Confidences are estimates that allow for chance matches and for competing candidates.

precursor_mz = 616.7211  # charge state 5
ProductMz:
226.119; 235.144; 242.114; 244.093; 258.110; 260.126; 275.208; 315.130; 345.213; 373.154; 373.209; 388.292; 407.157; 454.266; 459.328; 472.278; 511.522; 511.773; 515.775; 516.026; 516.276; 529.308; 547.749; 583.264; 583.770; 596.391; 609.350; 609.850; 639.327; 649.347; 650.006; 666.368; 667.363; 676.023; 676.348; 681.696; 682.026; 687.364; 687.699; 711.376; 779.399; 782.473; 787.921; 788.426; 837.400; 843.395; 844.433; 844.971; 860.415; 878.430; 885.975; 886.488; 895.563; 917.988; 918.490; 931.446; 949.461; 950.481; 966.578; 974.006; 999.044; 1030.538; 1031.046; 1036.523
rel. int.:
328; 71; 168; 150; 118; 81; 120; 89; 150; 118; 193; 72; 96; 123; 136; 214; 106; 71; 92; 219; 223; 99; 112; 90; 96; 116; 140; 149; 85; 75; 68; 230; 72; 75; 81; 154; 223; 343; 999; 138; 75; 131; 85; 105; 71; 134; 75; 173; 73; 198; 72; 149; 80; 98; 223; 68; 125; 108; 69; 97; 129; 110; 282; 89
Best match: TTGIVYGGEAAPQM[Oxidation]IELDHNALWHALKK
P(correct): 0.99
Modifications: oxidation on M14
Elemental formula: C138H215N37O41S
Theoretical neutral mass: 3078.5597 Da
Neutral mass: 3078.569 Da
Peak identities: b3-H2O (242.114); internal-GGE (244.093); internal-GEA (258.110); b3 (260.126); y2 (275.208); internal-GGEA (315.130); a4 (345.213); internal-PQM[Oxidation] (373.154); b4 (373.209); y3 (388.292); internal-YGGE (407.157); b5-H2O (454.266); y4 (459.328); b5 (472.278); y5 (596.391); y10²⁺ (609.350); y10²⁺ 13C (609.850); y17³⁺ (687.364); y6 (782.473); y13²⁺ (787.921); y13²⁺ 13C (788.426); b9-H2O (860.415); b9 (878.430); y7 (895.563); y15²⁺ (917.988); b10-H2O (931.446); b10 (949.461); y8 (966.578); y17²⁺ (1030.538)

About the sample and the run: Material from Burkholderia sp. H5.7(2011) was analysed. Conditions of this sample: strain: SRS-46; genome: SAMN08567954; material: cells; treatment: uranyl nitrate; dose: 1000 µM uranium; time: 1 day; medium: 4 M medium with 0.04% yeast extract. Digestion: trypsin. Mass spectrometer: Q Exactive.